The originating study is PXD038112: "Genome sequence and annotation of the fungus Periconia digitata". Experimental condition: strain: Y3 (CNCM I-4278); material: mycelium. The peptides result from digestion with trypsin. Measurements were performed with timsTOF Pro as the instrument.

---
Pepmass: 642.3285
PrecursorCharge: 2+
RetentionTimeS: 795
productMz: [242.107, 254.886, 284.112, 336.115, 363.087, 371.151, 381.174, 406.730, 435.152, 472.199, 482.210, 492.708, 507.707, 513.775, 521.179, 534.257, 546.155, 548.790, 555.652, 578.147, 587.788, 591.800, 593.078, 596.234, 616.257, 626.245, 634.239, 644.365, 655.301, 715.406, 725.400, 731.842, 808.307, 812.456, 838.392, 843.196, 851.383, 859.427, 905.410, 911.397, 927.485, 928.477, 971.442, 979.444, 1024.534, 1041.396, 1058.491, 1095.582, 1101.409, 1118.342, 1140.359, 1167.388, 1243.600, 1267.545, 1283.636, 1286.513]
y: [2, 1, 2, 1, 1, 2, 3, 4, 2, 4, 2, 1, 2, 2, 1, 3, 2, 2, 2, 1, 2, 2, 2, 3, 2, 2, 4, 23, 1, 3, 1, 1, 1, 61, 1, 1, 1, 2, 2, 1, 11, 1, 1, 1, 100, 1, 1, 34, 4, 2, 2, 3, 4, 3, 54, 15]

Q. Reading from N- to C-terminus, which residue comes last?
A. Arginine, R.

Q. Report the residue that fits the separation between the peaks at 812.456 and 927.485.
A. The difference is 115.029, which corresponds to aspartate (D), residue mass 115.027.

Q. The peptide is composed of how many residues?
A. Residues: 13.

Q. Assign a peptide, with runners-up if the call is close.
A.
1. TSAPDPAPTTVAR (0.99)

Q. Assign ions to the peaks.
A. y6 (644.365); y7 (715.406); y8 (812.456); y8^2 (406.730); y9 (927.485); y10 (1024.534); y11 (1095.582); y12^2 (591.800); b5 (472.199); b9 (838.392); b3-H2O (242.107); int(SAPD) (371.151); int(APDP) (381.174)

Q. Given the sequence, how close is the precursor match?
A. Calculation gives m/z 642.3331, hence an error of -7.2 ppm.